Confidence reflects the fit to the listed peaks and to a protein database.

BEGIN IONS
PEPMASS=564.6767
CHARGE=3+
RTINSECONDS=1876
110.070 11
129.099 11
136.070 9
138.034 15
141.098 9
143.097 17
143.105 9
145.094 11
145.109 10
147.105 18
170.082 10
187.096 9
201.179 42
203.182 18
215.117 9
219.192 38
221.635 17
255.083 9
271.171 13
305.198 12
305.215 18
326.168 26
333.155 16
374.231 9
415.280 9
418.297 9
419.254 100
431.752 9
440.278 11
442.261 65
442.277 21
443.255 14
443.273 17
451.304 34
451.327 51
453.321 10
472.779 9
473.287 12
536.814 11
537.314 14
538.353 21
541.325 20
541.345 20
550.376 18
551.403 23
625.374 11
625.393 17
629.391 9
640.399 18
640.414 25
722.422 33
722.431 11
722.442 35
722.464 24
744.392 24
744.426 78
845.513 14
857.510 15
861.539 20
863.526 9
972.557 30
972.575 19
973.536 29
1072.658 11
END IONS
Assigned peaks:
451.327,y1 +K(itraq8)
538.353,y2 +S
625.374,y3 +S
722.431,y4 +P
419.254,b1 +(itraq8)-N
629.391,b3 +PL
744.426,b4 +D
857.510,b5 +L
305.215,tag ion
Best candidate: (itraq8)-NPLDLLPSSK(itraq8)
ID confidence: 0.99
Other contenders: none
Modified residues: an iTRAQ 8-plex tag on the N-terminus and an iTRAQ 8-plex tag on K10
Matched intensity: 24%
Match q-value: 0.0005
Protein match: Elongation factor 1-gamma (Ahy_A08g040962, A0A445C169)
Species: Arachis hypogaea

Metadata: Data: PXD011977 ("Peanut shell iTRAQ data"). Organism(s): Arachis hypogaea. Sample details: run type: fraction series; material: shell; extract: high-pH reversed-phase peptide fraction; itraq channels: mixed treatment conditions. Digest: trypsin. Which instrument? TripleTOF 5600.